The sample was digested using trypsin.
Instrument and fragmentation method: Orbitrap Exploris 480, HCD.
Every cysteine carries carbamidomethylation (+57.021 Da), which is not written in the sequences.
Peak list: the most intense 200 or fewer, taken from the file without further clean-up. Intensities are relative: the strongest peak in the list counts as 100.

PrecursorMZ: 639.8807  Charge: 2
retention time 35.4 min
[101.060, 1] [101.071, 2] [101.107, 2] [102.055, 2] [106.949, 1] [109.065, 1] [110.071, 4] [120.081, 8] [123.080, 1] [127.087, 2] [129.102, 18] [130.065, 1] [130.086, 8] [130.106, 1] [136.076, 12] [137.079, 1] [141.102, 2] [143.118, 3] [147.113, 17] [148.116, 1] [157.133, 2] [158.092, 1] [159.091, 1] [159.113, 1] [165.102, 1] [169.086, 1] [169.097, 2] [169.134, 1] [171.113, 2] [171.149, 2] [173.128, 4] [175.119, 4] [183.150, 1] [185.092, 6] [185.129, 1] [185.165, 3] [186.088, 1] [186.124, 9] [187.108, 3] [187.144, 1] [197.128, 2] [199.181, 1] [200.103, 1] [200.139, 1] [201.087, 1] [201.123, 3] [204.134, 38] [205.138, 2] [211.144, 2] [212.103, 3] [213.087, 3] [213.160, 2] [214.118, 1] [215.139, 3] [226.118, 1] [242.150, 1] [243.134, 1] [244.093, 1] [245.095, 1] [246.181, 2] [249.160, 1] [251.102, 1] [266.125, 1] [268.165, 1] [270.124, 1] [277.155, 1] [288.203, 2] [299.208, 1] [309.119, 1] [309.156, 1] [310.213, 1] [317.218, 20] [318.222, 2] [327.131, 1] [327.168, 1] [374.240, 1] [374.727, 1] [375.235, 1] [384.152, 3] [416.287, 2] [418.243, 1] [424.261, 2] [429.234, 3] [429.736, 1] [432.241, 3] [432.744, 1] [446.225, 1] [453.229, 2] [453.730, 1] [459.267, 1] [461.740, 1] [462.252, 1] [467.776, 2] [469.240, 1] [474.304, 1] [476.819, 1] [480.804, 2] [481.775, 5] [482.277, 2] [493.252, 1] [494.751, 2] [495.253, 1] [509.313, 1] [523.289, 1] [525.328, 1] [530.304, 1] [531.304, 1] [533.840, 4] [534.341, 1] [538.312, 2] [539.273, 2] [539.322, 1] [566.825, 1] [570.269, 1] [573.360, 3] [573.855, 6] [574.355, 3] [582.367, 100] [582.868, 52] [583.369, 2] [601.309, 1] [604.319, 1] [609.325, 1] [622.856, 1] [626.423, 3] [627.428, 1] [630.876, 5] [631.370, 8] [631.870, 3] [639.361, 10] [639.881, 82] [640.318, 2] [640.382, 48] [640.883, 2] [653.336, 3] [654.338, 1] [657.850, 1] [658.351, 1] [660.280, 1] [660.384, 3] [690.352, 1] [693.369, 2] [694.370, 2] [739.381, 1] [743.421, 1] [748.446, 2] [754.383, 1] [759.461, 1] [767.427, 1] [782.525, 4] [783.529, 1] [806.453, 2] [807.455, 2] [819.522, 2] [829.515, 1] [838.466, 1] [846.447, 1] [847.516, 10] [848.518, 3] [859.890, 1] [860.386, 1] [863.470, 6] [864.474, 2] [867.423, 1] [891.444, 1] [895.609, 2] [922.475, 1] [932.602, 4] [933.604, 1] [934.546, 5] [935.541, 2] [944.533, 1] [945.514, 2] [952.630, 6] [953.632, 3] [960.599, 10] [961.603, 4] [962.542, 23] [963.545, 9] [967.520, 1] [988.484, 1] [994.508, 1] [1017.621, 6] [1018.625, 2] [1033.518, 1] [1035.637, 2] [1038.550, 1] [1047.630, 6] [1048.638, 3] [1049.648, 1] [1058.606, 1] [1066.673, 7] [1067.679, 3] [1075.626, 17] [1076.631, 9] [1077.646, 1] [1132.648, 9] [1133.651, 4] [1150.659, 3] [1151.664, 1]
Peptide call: DPNGIRPLVLGK
Est. probability: 99%
Chemical formula: C57H99N17O16
Precursor error: +1.0 ppm
Explained intensity: 73%
Cleavages seen: 10 of 11
Neutral mass: 1277.747 Da
Annotated peaks:
- y1, 147.113
- y2, 204.134
- y3, 317.218
- y4, 416.287
- y6, 626.423
- y7, 782.525
- y8, 895.609
- y9, 952.630
- y9 2+, 476.819
- y10, 1066.673
- y10 2+, 533.840
- y11 2+, 582.367
- b2, 213.087
- b3, 327.131
- b4, 384.152
- b6, 653.336
- b6 2+, 327.168
- b8, 863.470
- b8 2+, 432.241
- b9, 962.542
- b9 2+, 481.775
- b10, 1075.626
- b10 2+, 538.312
- b11, 1132.648
- b11 2+, 566.825
- y1-H2O, 129.102
- y1-NH3, 130.086
- y2-H2O, 186.124
- y2-NH3, 187.108
- y3-H2O, 299.208
- y10-NH3 2+, 525.328
- y11-NH3 2+, 573.855
- b3-H2O, 309.119
- b8-NH3, 846.447
- b9-H2O, 944.533
- b9-NH3, 945.514
- b10-NH3, 1058.606
- a2, 185.092
- a9, 934.546
- a10, 1047.630
- prec-H2O 2+, 630.876
- prec-NH3 2+, 631.370
- prec 2+, 639.881
- int(GI-CO), 143.118
- int(GI), 171.113
- int(PL-CO), 183.150
- int(LV-CO), 185.165
- int(PL), 211.144
- int(PN), 212.103
- int(LV), 213.160
- int(PLV), 310.213
- immonium K, 101.107
- y1-H2O isotope, 130.106
- y1 isotope, 148.116
- y2 isotope, 205.138
- y3 isotope, 318.222
- b8 2+ isotope, 432.744
- b9 2+ isotope, 482.277
- y10 2+ isotope, 534.341
- y11-NH3 2+ isotope, 574.355
- y11 2+ isotope, 582.868
- y11 2+ 2nd isotope, 583.369
- y6 isotope, 627.428
- prec-NH3 2+ isotope, 631.870
- prec 2+ isotope, 640.382
- prec 2+ 2nd isotope, 640.883
- b6 isotope, 654.338
- y7 isotope, 783.529
- b8 isotope, 864.474
- y9 isotope, 953.632
- b9 isotope, 963.545
- a10 isotope, 1048.638
- a10 2nd isotope, 1049.648
- y10 isotope, 1067.679
- b10 isotope, 1076.631
- b11 isotope, 1133.651